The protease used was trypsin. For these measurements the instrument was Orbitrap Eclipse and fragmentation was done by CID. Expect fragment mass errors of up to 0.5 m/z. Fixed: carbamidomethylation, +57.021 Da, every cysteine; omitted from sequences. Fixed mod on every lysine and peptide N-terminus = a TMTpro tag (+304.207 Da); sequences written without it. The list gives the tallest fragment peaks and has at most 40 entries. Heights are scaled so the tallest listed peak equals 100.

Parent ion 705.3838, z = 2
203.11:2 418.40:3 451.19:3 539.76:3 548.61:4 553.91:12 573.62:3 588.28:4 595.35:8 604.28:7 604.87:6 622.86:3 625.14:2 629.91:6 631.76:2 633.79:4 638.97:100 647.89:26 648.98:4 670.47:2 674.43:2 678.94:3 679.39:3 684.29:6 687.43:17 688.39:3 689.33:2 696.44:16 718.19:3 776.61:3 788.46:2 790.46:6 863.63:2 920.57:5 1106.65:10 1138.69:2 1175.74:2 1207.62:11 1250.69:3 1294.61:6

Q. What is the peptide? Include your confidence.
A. LTGSLSGWTSP (0.99)

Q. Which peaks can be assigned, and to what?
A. 203.11 (y2), 418.40 (b1), 696.44 (prec-H2O++), 776.61 (b5), 863.63 (b6), 920.57 (b7), 1106.65 (b8), 1207.62 (b9), 1294.61 (b10)

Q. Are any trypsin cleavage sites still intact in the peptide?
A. No missed sites.

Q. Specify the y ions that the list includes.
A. y2.